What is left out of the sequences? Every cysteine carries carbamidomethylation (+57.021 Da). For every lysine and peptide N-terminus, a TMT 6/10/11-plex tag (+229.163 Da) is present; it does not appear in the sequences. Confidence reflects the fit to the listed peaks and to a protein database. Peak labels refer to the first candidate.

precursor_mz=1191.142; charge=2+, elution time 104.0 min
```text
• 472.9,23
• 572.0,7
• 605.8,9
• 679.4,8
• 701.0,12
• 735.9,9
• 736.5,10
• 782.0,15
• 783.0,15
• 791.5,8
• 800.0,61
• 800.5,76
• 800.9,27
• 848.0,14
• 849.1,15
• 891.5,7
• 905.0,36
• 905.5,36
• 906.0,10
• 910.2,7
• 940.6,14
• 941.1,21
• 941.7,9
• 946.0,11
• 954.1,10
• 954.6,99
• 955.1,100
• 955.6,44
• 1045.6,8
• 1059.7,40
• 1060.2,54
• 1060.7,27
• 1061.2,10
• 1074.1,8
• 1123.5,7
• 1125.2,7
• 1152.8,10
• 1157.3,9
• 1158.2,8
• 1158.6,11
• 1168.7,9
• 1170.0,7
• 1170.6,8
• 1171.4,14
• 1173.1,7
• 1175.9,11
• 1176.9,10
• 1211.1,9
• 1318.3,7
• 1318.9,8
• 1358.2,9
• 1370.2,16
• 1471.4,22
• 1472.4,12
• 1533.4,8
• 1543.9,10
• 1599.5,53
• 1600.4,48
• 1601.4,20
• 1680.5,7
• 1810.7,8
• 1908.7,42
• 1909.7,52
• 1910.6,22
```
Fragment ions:
782.0 y7
910.2 y8
1533.4 y13
1680.5 y14
1908.7 y16
701.0 b4
848.0 b5
1074.1 b7
1358.2 b9
1471.4 b10
1599.5 b11
800.0 b11++
1059.7 b16++
472.9 b2 or y4
905.0 y15++ or b13++
954.6 y16++ or b14++
1472.4 b10 13C
1600.4 b11 13C
1909.7 y16 13C
Rank 1: QDVEFPEHFLQPLVPLPF [98%]
Elemental formula: C113[13C]4H170N23[15N]O29
Calculated monoisotopic mass: 2380.2670 Da
Matched intensity: 43%
Species: Homo sapiens
Cleavage: one end was not made by the enzyme

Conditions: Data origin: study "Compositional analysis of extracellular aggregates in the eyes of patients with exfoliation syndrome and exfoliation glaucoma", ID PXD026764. organism=Homo sapiens. The sample: material: lens capsule; fraction: 29% acetonitrile elution step. Cleaved with trypsin. The instrument in this experiment was Orbitrap Fusion; ions were fragmented by CID. The fragment scans are low resolution (about ±0.5 m/z).